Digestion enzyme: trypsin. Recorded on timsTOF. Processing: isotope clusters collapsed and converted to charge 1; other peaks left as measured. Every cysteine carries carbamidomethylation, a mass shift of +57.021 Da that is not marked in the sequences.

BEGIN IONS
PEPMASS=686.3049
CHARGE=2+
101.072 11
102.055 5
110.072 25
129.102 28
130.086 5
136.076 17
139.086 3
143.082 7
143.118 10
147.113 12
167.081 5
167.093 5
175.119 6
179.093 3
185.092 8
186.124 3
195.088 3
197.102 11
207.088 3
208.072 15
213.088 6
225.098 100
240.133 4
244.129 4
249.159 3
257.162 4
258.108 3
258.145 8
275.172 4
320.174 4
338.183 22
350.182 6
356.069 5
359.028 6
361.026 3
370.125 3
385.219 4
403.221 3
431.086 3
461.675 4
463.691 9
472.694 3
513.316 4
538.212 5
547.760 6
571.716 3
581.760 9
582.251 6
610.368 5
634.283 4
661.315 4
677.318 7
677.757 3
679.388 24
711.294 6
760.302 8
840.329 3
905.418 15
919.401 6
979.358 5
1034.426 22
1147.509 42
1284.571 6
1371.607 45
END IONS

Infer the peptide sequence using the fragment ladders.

At charge 2+, a precursor m/z of 686.3049 gives a neutral mass of 1370.595 Da.

y series, read from the C-terminus, starting from water plus a proton (19.018):
y1 147.113: +128.095 = K
y2 275.172: +128.059 = Q
y? 661.315: +386.143 = an unassigned stretch
y? 919.401: +258.086 = a mass that would fit E + E
y? 1034.426: +115.025 = D
y? 1147.509: +113.083 = L/I
y? 1284.571: +137.062 = H
Remainder from the last y ion to MH+: 87.03 = S

From a start of one proton (1.007), the b ions read from the N-terminal end:
b2 225.098: +224.091 = maybe H + S; order not shown
b3 338.183: +113.085 = L/I
b5 582.251: +244.068 = maybe D + E; order not shown
b6 711.294: +129.043 = E
b7 840.329: +129.035 = E

From b 582.251, y 919.401 and the neutral mass: 129.04 = E
From b 840.329, y 275.172 and the neutral mass: 257.11 = maybe A + W, or E + Q; order not shown

These steps get as far as SHLDEEE<gap 257.11>QK, leaving the gaps open. L stands for leucine or isoleucine, which have the same mass.

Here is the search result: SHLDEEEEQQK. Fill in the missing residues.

- EQ: calculated 257.101, observed 257.11
Whole peptide: calculated 1370.595 Da, measured 1370.595.

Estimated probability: 99%
Assigned peaks:
147.113 → y_1
275.172 → y_2
661.315 → y_5
919.401 → y_7
1034.426 → y_8
1147.509 → y_9
1284.571 → y_10
225.098 → b_2
338.183 → b_3
582.251 → b_5
711.294 → b_6
840.329 → b_7
129.102 → y_1-H2O
130.086 → y_1-NH3
257.162 → y_2-H2O
258.145 → y_2-NH3
385.219 → y_3-H2O
207.088 → b_2-H2O
320.174 → b_3-H2O
197.102 → a_2
1371.607 → prec
258.108 → int(EQ)
101.072 → Imm-Q
102.055 → Imm-E
110.072 → Imm-H